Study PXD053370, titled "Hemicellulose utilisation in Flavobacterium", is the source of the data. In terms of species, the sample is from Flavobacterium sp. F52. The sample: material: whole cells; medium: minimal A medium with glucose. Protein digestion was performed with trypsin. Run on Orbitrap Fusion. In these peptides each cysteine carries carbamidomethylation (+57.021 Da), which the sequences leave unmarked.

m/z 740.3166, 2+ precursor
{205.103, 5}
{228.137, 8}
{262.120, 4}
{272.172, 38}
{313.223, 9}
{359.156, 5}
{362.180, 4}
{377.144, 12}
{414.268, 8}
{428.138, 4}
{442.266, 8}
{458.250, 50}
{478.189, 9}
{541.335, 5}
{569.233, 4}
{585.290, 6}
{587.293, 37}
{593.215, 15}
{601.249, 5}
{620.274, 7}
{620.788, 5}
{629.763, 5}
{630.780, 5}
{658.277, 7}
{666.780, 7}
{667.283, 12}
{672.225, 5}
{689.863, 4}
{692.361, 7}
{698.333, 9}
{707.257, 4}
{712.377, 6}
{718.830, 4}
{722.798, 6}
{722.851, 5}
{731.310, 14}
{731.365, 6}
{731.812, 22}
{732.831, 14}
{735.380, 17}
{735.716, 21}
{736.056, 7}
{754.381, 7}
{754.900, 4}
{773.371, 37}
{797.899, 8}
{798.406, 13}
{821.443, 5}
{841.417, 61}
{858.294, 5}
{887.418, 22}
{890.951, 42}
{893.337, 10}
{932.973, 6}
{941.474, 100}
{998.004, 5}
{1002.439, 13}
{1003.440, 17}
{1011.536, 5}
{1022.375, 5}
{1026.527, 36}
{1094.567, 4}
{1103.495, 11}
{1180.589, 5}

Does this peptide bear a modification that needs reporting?
The answer is no.

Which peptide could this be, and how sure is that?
{"FGGDTDNWEWPR": "near certain, 99%"}

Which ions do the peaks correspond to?
262.120: b3+; 272.172: y2+; 377.144: b4+; 458.250: y3+; 478.189: b5+; 587.293: y4+; 593.215: b6+; 601.249: y9-NH3++; 629.763: y10-NH3++; 658.277: y11-NH3++; 666.780: y11++; 707.257: b7+; 731.310: prec-H2O++; 731.812: prec-NH3++; 773.371: y5+; 887.418: y6+; 893.337: b8+; 1002.439: y7+; 1022.375: b9+; 1103.495: y8+

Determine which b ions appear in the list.
b3, b4, b5, b6, b7, b8 and b9.

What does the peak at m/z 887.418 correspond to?
The peak at m/z 887.418 is assigned to y6+, which represents the last 6 residues (NWEWPR), charge 1+.